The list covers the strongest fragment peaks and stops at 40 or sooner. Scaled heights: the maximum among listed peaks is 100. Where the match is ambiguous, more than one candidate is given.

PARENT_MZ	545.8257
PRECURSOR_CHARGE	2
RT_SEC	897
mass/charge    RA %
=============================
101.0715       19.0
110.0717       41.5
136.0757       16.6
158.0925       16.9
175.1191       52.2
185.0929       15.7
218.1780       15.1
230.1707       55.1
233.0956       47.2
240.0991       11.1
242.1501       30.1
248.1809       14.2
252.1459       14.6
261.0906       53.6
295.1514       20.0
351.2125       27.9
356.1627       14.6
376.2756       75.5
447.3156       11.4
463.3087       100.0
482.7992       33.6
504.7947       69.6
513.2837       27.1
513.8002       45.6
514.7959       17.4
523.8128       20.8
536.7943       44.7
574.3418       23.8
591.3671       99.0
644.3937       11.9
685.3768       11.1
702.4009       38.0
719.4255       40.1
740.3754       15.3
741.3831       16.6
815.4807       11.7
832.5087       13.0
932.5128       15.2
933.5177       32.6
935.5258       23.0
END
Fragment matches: cleaved tag 230.1707; y1 175.1191; imm Q 101.0715; y1-NH3 158.0925; b6 815.4807
What it could be: {"(tmt)-TLATQATR": 0.90}
Modifications: a TMT 6/10/11-plex tag on the N-terminus | Formula: C43[13C]4H84N13[15N]O15 | Theoretical neutral mass: 1089.6345 Da | Precursor error: +2.1 ppm | Share of listed intensity explained: 12% | Backbone bonds with an ion: 2 of 7 | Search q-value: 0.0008 | Residues whose order the peaks leave open: T1-A6

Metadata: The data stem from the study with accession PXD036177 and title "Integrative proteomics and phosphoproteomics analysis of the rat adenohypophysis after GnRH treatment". The sample comes from Rattus norvegicus. Experimental condition: material: adenohypophysis; multiplexed conditions: negative control and GnRH (gonadorelin) treated. Digested with trypsin. The spectra come from Q Exactive HF, and fragmentation was by HCD.